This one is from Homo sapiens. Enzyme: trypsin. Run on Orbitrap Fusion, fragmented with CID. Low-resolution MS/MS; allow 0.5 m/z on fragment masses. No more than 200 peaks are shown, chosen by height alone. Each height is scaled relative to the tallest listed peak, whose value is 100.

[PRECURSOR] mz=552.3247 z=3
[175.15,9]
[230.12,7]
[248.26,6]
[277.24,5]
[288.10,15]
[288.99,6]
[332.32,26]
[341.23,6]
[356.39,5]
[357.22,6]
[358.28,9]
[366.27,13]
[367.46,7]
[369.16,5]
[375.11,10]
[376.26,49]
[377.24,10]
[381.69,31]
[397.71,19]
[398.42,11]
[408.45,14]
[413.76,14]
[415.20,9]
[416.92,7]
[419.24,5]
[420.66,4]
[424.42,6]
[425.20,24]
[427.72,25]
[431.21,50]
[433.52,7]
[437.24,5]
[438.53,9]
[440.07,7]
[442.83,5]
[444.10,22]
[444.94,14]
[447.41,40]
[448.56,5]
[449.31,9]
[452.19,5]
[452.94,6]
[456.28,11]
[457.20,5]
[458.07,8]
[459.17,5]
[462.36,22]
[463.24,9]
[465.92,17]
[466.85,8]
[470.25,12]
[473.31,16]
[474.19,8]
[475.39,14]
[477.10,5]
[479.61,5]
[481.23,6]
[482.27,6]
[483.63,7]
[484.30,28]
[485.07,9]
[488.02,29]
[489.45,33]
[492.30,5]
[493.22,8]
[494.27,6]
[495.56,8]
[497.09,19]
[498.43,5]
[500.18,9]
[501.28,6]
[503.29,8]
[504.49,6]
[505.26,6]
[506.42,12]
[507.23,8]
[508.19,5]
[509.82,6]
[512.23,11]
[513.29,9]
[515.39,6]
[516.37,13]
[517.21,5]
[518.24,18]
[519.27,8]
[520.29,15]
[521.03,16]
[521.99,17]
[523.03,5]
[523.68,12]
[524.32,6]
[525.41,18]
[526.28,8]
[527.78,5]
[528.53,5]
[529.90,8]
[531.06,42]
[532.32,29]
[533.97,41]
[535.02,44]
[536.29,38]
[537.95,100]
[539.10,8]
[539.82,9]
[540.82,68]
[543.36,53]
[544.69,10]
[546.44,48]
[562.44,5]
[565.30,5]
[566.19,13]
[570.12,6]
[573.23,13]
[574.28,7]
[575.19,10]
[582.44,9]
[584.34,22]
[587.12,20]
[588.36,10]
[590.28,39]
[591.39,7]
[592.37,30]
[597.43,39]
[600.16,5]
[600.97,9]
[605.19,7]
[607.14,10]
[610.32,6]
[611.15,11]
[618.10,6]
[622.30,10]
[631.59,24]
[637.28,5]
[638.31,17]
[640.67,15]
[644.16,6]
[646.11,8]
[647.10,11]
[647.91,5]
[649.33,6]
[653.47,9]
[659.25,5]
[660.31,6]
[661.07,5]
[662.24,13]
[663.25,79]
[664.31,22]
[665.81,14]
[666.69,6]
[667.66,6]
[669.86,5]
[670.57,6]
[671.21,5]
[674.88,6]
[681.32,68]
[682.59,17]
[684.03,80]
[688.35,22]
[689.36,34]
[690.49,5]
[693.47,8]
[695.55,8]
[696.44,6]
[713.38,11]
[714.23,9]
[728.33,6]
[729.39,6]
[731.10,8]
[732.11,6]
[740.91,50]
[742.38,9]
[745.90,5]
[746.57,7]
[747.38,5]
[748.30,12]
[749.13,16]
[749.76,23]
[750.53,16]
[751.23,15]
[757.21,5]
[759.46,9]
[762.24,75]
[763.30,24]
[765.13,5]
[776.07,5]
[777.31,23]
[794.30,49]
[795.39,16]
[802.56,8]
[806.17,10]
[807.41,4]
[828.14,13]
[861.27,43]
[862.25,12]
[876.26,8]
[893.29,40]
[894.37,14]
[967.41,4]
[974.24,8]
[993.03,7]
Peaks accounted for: 175.15 y1 +R, 288.10 y2 +I, 425.20 y3 +H, 681.32 y5 +QQ, 794.30 y6 +L, 397.71 y6++, 893.29 y7 +V, 447.41 y7++, 532.32 y9++ +AV, 592.37 b3 +[TMT6plex]-FTN, 663.25 b4 +A, 762.24 b5 +V, 861.27 b6 +V, 431.21 b6++, 740.91 b11++, 546.44 precursor-H2O+++, 664.31 b4 isotope, 763.30 b5 isotope, 795.39 y6 isotope, 862.25 b6 isotope, 894.37 y7 isotope
Matches:
* [TMT6plex]-FTNAVVLQQHIR, 99%
Modified residues: a TMT 6/10/11-plex tag on the N-terminus | Elemental formula: C72[13C]4H124N21[15N]O19 | Explained intensity: 25% | Backbone bonds with an ion: 8 of 11 | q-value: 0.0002 | Measured neutral mass: 1653.952 Da | Order not fixed by the main ion series: F1-N3